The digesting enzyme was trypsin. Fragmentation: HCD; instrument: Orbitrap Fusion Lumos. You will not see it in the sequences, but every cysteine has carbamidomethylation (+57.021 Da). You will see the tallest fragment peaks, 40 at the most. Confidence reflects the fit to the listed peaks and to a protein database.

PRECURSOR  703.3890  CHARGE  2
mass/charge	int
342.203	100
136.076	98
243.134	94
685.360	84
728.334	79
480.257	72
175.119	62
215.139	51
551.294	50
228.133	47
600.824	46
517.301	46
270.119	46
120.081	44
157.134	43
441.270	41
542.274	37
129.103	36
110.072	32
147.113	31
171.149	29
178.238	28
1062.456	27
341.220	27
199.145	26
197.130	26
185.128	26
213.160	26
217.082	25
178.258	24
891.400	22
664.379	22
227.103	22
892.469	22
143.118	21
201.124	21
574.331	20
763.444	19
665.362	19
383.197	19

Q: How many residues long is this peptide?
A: 13 residues long.

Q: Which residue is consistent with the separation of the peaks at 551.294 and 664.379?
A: Gap 113.085: leucine or isoleucine (L/I), residue mass 113.084.

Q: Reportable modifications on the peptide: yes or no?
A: Modifications to report: none.

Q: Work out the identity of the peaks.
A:
  270.119 y2 +HN
  383.197 y3 +L
  480.257 y4 +P
  551.294 y5 +A
  664.379 y6 +L
  763.444 y7 +V
  185.128 b2 +AI
  157.134 a2
  342.203 internal-LEV
  110.072 imm(H)

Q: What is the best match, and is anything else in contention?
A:
* AISELEVLAPLHN: confident